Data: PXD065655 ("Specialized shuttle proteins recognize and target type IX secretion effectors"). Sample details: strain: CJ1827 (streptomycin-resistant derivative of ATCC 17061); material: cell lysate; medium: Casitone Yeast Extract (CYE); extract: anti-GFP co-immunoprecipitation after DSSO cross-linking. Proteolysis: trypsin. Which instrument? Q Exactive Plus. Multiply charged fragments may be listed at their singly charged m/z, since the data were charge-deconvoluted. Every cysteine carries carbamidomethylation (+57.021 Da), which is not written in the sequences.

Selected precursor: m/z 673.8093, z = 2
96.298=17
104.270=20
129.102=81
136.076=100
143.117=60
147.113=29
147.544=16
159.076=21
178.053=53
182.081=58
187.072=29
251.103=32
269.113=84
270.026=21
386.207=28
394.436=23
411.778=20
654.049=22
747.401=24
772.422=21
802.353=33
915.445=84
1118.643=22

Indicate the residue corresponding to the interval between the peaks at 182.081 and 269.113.
Delta = 87.032; match: serine (S) (residue mass 87.032).

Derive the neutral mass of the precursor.
That works out to 1345.604 Da: (m/z − 1.00728) × 2.

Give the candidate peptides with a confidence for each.
KQETEADLYSY
Est. probability: 99%

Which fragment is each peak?
mz,ion
136.076,immonium Y
269.113,y2
915.445,b8
182.081,y1
802.353,b7
251.103,y2-H2O
187.072,internal AD
386.207,b3
159.076,internal AD-CO

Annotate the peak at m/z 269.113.
It is y2 at m/z 269.113: the last 2 residues (SY), charge 1+.

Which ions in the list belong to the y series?
y1 and y2.